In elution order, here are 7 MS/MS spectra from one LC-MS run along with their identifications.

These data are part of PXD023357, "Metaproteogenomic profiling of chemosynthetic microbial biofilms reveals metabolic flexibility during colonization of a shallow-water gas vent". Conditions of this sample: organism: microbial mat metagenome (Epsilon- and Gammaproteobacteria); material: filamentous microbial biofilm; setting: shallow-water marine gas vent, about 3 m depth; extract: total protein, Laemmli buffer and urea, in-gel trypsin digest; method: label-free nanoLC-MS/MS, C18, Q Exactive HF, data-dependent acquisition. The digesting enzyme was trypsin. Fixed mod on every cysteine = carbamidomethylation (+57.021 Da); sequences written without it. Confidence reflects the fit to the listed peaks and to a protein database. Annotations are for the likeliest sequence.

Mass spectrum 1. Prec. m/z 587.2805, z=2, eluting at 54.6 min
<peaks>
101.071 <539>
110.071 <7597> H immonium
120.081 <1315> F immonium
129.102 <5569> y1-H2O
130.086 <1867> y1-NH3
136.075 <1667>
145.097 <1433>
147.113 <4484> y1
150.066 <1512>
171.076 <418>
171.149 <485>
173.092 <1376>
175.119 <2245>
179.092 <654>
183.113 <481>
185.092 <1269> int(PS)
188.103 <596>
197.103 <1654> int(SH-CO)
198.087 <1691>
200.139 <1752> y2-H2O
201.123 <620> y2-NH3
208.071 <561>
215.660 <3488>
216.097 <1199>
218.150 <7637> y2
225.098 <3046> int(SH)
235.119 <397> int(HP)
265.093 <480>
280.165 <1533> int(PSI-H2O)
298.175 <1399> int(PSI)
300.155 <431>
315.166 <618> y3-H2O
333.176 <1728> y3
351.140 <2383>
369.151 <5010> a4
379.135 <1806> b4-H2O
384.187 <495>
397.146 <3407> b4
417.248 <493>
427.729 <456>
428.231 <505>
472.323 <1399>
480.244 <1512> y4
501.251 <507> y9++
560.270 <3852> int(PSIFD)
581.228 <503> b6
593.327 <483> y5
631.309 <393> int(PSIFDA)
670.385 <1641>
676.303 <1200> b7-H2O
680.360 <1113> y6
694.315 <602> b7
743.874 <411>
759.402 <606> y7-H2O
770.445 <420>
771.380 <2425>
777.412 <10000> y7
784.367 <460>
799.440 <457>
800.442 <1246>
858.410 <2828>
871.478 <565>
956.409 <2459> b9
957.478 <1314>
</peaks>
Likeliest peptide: GDSHPSIFDAK
How sure: 0.99
Close rivals: none found
PTMs: none | Formula: C51H76N14O18 | Calculated monoisotopic mass: 1172.5462 Da | Explained intensity: 67%

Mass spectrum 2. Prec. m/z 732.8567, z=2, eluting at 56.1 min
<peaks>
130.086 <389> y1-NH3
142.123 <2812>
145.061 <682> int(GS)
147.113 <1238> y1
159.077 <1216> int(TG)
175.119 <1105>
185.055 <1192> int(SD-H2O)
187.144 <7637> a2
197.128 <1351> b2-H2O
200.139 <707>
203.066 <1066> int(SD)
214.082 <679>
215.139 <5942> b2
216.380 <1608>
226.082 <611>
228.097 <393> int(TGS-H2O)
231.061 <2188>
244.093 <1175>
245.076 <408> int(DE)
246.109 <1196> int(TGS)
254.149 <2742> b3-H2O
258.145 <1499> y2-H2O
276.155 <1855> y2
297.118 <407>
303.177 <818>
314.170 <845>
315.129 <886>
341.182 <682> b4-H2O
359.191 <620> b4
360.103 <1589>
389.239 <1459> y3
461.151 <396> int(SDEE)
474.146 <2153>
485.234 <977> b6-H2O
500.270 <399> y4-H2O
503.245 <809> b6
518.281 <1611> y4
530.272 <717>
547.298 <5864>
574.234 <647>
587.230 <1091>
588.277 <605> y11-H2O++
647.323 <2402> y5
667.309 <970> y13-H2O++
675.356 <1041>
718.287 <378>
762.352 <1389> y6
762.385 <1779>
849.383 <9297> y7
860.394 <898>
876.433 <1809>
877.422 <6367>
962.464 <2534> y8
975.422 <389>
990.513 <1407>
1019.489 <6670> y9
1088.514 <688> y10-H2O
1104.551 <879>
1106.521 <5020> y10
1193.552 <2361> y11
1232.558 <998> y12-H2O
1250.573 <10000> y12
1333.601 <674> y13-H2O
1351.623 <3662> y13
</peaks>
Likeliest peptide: ITGSSGLSDEEIEK
How sure: 0.99
Close rivals: none found
PTMs: none | Formula: C60H101N15O27 | Calculated monoisotopic mass: 1463.6991 Da | Explained intensity: 67%
Looks chimeric with: DDENINSQPFQR (2+), giving y1 175.12, b2 231.06, y2 303.18, b3 360.10, b4 474.15, y4 547.30, b5 587.23, y5 675.36, y6 762.39, y7 876.43

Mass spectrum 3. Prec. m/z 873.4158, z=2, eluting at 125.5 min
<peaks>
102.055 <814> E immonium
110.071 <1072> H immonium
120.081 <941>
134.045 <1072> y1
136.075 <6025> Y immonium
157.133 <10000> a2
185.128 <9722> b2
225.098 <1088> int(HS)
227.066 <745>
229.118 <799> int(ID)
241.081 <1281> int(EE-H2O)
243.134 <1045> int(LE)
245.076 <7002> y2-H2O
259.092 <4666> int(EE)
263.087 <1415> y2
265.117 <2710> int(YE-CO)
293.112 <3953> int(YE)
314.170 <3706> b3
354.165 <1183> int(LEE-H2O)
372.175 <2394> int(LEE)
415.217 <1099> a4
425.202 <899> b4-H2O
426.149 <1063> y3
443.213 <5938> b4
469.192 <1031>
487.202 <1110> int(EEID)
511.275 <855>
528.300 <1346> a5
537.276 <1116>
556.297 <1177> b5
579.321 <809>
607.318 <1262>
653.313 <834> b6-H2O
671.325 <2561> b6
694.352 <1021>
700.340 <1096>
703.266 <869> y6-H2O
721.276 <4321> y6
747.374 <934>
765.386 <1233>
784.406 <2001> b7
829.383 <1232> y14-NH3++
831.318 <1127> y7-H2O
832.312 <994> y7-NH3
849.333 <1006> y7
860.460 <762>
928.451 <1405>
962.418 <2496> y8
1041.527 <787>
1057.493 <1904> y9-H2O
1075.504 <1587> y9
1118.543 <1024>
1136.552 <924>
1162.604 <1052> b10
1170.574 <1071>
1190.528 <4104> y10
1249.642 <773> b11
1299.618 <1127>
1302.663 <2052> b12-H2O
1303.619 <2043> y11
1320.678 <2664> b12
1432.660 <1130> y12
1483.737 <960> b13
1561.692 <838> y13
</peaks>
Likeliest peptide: ALEEIDILQHSAYED
How sure: 0.99
Close rivals: none found
PTMs: none | Formula: C76H116N18O29 | Calculated monoisotopic mass: 1744.8156 Da | Explained intensity: 86%

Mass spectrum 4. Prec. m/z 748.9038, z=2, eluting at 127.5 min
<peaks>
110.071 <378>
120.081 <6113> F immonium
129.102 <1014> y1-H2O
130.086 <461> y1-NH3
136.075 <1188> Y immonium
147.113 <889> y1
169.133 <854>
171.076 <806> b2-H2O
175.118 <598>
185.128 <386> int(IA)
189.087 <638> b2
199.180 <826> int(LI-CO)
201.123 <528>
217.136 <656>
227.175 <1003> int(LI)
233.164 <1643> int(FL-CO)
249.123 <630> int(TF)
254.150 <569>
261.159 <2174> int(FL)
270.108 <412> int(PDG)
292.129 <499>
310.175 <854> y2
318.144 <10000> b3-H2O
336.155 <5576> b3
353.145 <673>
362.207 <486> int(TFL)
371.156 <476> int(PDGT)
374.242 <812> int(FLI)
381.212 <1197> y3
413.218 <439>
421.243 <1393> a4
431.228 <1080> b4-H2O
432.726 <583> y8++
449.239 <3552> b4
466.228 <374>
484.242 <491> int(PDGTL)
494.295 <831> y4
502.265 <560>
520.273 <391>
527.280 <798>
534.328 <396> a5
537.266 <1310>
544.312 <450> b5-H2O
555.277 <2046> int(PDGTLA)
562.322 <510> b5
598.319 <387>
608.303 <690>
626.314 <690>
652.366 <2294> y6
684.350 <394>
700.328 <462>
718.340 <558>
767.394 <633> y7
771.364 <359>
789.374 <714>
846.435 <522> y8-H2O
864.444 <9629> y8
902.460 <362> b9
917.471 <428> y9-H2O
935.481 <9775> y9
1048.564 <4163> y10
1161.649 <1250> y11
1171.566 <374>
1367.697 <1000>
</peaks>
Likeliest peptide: STFLIAPDGTLAYK
How sure: 0.99
Close rivals: none found
PTMs: none | Formula: C70H109N15O21 | Calculated monoisotopic mass: 1495.7922 Da | Explained intensity: 85%

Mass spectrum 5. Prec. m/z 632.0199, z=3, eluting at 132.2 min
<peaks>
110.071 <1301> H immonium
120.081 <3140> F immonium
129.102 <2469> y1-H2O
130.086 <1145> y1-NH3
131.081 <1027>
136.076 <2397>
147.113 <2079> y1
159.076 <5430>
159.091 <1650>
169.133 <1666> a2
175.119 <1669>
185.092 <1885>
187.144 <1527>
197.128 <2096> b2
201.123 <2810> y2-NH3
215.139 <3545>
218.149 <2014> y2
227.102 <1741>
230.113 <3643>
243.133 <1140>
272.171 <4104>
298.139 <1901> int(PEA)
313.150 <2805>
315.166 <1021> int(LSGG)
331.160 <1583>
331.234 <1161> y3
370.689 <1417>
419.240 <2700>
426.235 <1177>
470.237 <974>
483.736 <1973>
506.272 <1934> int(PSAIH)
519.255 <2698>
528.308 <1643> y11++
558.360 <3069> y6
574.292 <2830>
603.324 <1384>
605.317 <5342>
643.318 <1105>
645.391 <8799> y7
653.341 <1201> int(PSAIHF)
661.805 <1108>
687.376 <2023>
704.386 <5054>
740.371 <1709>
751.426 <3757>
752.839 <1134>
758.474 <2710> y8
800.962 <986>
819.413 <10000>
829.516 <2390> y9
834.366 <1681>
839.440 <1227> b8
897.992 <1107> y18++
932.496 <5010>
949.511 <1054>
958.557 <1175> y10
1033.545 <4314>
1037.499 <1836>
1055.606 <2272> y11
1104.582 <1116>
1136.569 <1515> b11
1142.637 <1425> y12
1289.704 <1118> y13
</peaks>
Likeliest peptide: VPSAIHFSPEALSGGLLAK
How sure: 0.99
Close rivals: none found
PTMs: none | Formula: C87H140N22O25 | Calculated monoisotopic mass: 1893.0360 Da | Explained intensity: 36%

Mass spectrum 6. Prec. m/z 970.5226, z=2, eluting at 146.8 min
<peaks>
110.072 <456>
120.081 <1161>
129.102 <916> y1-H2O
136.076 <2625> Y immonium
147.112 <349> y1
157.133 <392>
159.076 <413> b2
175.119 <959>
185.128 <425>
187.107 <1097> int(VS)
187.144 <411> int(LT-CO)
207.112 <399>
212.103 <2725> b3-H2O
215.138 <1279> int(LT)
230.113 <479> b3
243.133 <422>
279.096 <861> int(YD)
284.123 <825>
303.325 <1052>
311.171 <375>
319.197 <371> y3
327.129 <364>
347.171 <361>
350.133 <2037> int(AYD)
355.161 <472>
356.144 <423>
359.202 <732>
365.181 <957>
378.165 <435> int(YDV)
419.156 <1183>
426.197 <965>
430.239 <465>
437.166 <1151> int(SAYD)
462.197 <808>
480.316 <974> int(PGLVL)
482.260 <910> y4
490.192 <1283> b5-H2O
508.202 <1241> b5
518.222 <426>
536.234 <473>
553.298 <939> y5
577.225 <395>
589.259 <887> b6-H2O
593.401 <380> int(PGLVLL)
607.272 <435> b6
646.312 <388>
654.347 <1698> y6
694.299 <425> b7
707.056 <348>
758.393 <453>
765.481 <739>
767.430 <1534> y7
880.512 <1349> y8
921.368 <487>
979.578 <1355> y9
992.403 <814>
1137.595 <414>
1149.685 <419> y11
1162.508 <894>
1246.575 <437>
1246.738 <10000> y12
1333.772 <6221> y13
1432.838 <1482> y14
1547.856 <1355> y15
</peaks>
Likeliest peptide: ASAYDVSPGLVLLTAYATK
How sure: 0.99
Close rivals: none found
PTMs: none | Formula: C89H142N20O28 | Calculated monoisotopic mass: 1939.0302 Da | Explained intensity: 71%

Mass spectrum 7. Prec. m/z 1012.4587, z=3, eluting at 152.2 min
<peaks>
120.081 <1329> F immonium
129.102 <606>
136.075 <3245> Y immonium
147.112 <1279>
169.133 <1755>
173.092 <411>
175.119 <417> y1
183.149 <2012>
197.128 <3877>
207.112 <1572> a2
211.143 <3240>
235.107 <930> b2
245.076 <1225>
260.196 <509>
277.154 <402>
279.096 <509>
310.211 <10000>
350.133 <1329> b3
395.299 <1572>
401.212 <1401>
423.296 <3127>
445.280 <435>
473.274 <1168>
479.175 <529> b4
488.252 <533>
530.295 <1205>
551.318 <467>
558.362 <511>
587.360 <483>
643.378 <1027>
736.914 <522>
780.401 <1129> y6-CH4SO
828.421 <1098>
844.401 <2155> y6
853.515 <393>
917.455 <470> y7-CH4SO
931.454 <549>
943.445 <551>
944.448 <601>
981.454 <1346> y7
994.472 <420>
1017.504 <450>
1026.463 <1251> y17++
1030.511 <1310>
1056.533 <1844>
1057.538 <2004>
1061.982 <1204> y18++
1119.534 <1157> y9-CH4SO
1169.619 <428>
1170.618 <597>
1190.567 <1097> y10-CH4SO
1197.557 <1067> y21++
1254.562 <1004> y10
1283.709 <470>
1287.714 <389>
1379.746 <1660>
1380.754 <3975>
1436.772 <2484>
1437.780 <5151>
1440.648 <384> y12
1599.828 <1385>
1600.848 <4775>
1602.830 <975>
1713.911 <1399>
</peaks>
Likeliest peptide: AYDEYGTLAYTFAESVAAMHPYYVM[Oxidation]R
How sure: 0.90
Close rivals: none found
PTMs: oxidation on M25 | Formula: C139H195N31O42S2 | Calculated monoisotopic mass: 3034.3517 Da | Explained intensity: 23%